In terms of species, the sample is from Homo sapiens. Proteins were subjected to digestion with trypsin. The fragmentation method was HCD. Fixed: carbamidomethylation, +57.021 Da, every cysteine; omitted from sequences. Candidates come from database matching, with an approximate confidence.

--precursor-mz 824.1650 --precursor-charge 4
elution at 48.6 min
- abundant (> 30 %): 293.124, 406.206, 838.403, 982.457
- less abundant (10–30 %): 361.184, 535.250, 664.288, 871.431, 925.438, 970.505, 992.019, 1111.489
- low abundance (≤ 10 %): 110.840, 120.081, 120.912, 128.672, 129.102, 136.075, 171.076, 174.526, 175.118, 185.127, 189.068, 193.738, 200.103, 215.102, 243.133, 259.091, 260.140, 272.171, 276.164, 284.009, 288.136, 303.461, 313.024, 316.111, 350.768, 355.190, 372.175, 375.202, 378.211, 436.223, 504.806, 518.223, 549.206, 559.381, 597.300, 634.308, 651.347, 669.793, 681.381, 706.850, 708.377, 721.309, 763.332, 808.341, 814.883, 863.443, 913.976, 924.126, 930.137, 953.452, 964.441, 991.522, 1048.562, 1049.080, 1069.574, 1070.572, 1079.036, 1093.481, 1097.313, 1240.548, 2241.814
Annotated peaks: {"120.081": "F immonium", "136.075": "Y immonium", "175.118": "y1", "189.068": "b2", "260.140": "a3", "288.136": "b3", "436.223": "y7 2+", "651.347": "y5", "708.377": "y6", "863.443": "y24 3+", "871.431": "y7", "970.505": "y8", "991.522": "y18 2+", "992.019": "y18 2+ isotope", "1069.574": "y9", "1070.572": "y9 isotope"}
Match: MGVFAQADGSAYIEQGNTKALAVVYGPHEIR picked at isotope +1 (fairly confident)
Modified residues: none; Elemental formula: C146H226N40O45S; Share of listed intensity explained: 17%; Species: Homo sapiens; Precursor neutral mass: 3292.631 Da (M+1 peak)